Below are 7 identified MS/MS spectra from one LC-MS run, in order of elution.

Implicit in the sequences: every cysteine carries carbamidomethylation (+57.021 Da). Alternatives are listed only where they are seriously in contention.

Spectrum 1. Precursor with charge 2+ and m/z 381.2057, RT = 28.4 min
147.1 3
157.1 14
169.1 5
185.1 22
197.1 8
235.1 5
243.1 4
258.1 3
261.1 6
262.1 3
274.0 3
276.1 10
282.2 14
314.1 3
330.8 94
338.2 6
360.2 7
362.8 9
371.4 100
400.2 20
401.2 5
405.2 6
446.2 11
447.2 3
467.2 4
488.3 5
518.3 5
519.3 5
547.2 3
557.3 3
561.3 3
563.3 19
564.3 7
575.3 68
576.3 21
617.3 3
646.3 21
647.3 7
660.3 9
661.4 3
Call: SGEILDK (0.90)
Formula: C32H56N8O13
Precursor error: +0.2 ppm
Species: Thermaerobacillus caldiproteolyticus
Observed mass: 760.397 Da
Peak identities: 147.1 (y1+), 274.0 (b3+), 488.3 (y4+), 617.3 (y5+)

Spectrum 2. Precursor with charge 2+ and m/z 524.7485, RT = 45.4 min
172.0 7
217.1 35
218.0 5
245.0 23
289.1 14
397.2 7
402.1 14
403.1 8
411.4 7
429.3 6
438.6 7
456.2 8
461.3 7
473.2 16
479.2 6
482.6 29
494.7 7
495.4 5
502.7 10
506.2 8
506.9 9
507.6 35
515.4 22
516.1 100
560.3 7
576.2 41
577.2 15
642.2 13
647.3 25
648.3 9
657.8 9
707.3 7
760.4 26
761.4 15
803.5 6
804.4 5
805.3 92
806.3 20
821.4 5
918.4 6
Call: GGLNMPNM(ox)AK (0.99)
Formula: C42H73N13O14S2
Precursor error: -1.6 ppm
Species: Thermaerobacillus caldiproteolyticus
Observed mass: 1047.482 Da
Peak identities: 289.1 (y5++), 411.4 (y7++), 456.2 (b5-NH3+), 461.3 (y4-H2O+), 473.2 (b5+), 479.2 (y4+), 516.1 (prec-H2O++), 576.2 (y5+), 577.2 (y5+ isotope), 707.3 (y6+), 821.4 (y7+)

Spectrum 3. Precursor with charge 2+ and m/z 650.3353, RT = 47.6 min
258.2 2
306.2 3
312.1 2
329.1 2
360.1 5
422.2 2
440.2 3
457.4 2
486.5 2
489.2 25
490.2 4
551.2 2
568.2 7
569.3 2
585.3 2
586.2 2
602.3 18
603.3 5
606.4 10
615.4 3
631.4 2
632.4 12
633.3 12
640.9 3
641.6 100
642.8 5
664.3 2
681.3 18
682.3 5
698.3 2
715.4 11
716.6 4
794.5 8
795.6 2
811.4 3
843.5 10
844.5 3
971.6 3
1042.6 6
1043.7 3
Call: QEAQQLIENAR (0.99)
Formula: C53H90N18O20
Precursor error: -1.4 ppm
Species: Thermaerobacillus caldiproteolyticus
Observed mass: 1298.656 Da
Peak identities: 312.1 (b3-NH3+), 329.1 (b3+), 360.1 (y3+), 422.2 (y7++), 440.2 (b4-NH3+), 489.2 (y4+), 490.2 (y4+ isotope), 568.2 (b5-NH3+), 569.3 (b5-NH3+ isotope), 602.3 (y5+), 603.3 (y5+ isotope), 641.6 (prec-H2O++), 681.3 (b6-NH3+), 682.3 (b6-NH3+ isotope), 715.4 (y6+), 716.6 (y6+ isotope), 794.5 (b7-NH3+), 795.6 (b7-NH3+ isotope), 811.4 (b7+), 843.5 (y7+), 844.5 (y7+ isotope), 971.6 (y8+), 1042.6 (y9+), 1043.7 (y9+ isotope)

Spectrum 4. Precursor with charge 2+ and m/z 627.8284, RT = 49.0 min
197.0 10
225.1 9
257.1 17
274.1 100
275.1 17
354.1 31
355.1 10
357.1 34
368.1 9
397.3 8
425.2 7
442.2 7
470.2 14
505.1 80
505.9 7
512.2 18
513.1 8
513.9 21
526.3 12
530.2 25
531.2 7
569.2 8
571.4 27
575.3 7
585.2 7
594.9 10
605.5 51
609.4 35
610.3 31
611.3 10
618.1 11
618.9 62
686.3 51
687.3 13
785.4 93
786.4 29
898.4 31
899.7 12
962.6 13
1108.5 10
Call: LDQIVCEHLK (0.99)
Formula: C54H91N15O17S
Precursor error: -1.2 ppm
Species: Thermaerobacillus caldiproteolyticus
Observed mass: 1253.642 Da
Peak identities: 357.1 (b3+), 397.3 (y3+), 442.2 (a4+), 470.2 (b4+), 513.9 (y8++), 526.3 (y4+), 569.2 (b5+), 571.4 (y9++), 618.9 (prec-H2O++), 686.3 (y5+), 687.3 (y5+ isotope), 785.4 (y6+), 786.4 (y6+ isotope), 898.4 (y7+), 1108.5 (b9+)

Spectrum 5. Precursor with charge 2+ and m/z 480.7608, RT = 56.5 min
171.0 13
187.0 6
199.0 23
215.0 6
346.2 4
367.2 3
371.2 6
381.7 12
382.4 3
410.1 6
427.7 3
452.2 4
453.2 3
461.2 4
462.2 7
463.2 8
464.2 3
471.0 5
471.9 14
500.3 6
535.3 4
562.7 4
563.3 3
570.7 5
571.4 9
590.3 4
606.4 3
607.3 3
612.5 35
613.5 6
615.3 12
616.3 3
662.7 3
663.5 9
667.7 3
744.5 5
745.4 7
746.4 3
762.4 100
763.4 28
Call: VVFDEPVR (0.99)
Formula: C44H69N11O13
Precursor error: -0.6 ppm
Species: Thermaerobacillus caldiproteolyticus
Observed mass: 959.507 Da
Peak identities: 171.0 (a2+), 199.0 (b2+), 346.2 (b3+), 371.2 (y3+), 381.7 (y6++), 461.2 (b4+), 471.9 (prec-H2O++), 500.3 (y4+), 590.3 (b5+), 615.3 (y5+), 616.3 (y5+ isotope), 744.5 (y6-H2O+), 745.4 (y6-NH3+), 746.4 (y6-NH3+ isotope), 762.4 (y6+), 763.4 (y6+ isotope)

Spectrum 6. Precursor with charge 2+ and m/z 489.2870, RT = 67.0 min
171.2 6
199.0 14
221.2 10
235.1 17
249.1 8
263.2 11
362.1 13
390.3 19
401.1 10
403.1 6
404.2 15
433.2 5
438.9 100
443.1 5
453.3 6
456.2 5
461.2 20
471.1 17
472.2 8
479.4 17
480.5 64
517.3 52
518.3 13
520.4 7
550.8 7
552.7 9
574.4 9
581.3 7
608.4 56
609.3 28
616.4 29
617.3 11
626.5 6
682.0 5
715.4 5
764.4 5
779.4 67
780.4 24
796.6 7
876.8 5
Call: TPYVISGLK (0.99)
Formula: C46H76N10O13
Precursor error: +0.1 ppm
Species: Thermaerobacillus caldiproteolyticus
Observed mass: 976.559 Da
Peak identities: 199.0 (b2+), 362.1 (b3+), 390.3 (y7++), 404.2 (y4+), 433.2 (a4+), 438.9 (y8++), 443.1 (b4-H2O+), 461.2 (b4+), 480.5 (prec-H2O++), 517.3 (y5+), 518.3 (y5+ isotope), 574.4 (b5+), 616.4 (y6+), 617.3 (y6+ isotope), 779.4 (y7+), 780.4 (y7+ isotope)

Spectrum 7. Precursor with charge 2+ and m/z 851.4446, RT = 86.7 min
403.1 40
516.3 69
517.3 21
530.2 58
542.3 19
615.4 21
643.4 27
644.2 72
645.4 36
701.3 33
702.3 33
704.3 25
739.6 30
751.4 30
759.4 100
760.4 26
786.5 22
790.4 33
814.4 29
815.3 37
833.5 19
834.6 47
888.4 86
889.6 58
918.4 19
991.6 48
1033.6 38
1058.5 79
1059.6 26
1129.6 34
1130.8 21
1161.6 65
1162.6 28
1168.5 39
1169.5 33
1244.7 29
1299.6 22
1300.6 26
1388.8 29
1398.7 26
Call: (pyro)-QIAYNAGLEGSVIVER (0.99)
Formula: C75H120N20O25
Precursor error: +0.8 ppm
Species: Thermaerobacillus caldiproteolyticus
Observed mass: 1700.875 Da
Peak identities: 403.1 (y3+), 516.3 (y4+), 517.3 (y4+ isotope), 615.4 (y5+), 644.2 (b6+), 645.4 (b6+ isotope), 701.3 (b7+), 702.3 (y6+), 704.3 (y13++), 739.6 (y14++), 759.4 (y7+), 760.4 (y7+ isotope), 814.4 (b8+), 888.4 (y8+), 889.6 (y8+ isotope), 1058.5 (y10+), 1059.6 (y10+ isotope), 1129.6 (y11+), 1130.8 (y11+ isotope), 1168.5 (b12-H2O+), 1169.5 (b12-H2O+ isotope), 1299.6 (b13+), 1388.8 (y13-H2O+), 1398.7 (b14+)

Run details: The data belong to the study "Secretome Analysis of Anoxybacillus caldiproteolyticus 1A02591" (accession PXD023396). The material is from Thermaerobacillus caldiproteolyticus. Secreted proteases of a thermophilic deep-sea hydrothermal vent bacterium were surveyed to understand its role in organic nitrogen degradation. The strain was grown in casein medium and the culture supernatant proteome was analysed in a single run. Culture supernatant after 12 h at 55°C in casein medium; proteins precipitated with TCA/acetone, denatured in guanidine-HCl, reduced, alkylated, trypsin digested, ZipTip C18 desalted; LC-MS/MS on LTQ Orbitrap Elite. The sample: strain: 1A02591; material: culture supernatant (secretome); medium: casein medium (0.3% casein, 0.2% yeast extract, artificial seawater, pH 7.5); time: 12 h growth at 55°C; extract: TCA/acetone precipitated proteins, trypsin digest; genome: JAEILW000000000. Protease for the digest: trypsin. Fragmentation by CID; spectra measured on LTQ Orbitrap Elite. Expect fragment mass errors of up to 0.5 m/z.